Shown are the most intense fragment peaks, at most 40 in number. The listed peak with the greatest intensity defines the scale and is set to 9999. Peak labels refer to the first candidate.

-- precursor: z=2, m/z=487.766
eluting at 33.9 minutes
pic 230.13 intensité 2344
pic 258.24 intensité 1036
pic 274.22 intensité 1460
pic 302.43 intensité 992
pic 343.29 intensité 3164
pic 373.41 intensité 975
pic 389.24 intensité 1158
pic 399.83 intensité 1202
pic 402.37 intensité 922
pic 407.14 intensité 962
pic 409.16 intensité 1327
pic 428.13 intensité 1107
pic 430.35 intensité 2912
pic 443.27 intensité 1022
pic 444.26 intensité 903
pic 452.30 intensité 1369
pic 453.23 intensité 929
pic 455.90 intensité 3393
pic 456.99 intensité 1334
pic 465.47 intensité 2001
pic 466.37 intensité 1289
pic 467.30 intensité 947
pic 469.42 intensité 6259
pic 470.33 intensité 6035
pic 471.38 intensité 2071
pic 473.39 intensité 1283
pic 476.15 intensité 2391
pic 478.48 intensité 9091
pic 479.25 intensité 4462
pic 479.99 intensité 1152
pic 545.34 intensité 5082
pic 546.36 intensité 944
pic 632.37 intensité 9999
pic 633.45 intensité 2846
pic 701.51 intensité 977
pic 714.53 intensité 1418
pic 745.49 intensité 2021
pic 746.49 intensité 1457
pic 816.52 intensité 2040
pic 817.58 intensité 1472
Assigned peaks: y2+ +VR = 274.22, y3+ +D = 389.24, y5+ +GV = 545.34, y6+ +S = 632.37, y7+ +L = 745.49, y7++ = 373.41, y8+ +A = 816.52, b3+ +SAA = 230.13, b4+ +L = 343.29, b5+ +S = 430.35, b8+ +GVD = 701.51, p-H2O++ = 478.48, y5+ iso1 = 546.36, y6+ iso1 = 633.45
Top hit: SAALSGVDVR [0.99]
Modified residues: none
Share of listed intensity explained: 48%
Bond coverage: 6 of 9
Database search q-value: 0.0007
Order not fixed by the main ion series: S1-A2, G6-V7, V9-R10

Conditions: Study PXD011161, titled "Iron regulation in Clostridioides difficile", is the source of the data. Sample origin: Clostridioides difficile 050-P50-2011. Sample conditions: material: cells (cytoplasmic proteome); genotype: wild type; treatment: high iron; dose: 15 µM iron; time: exponential growth phase; medium: Clostridium difficile minimal medium (CDMM). Proteins were subjected to digestion with trypsin. Instrument and fragmentation method: LTQ Orbitrap Elite, CID. Fragments were measured at unit resolution, so match them within 0.5 m/z.